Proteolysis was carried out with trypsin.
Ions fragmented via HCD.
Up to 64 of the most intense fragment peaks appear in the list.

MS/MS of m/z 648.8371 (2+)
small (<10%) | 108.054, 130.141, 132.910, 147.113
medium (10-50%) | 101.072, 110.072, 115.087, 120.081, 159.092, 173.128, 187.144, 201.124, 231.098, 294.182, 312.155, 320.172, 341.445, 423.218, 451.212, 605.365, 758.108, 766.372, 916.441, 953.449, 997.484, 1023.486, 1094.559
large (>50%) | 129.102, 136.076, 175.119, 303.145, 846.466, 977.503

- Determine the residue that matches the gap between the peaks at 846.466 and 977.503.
  A gap of 131.037 fits methionine (M), residue mass 131.040.

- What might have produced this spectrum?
  YRMPFAWAVR (confidence 99%)

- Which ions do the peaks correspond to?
  y1 (175.119); y7 (846.466); y8 (977.503); b2 (320.172); b3 (451.212); b6 (766.372); b8 (1023.486); b2-NH3 (303.145); a3 (423.218); imm. F (120.081); imm. Y (136.076); imm. W (159.092)

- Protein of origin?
  Dedicator of cytokinesis protein 10 (DOCK10, Q96BY6, Homo sapiens), residues 553 to 562.

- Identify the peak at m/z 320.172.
  At m/z 320.172 the ion is b2, which denotes the first 2 residues (YR), charge 1+.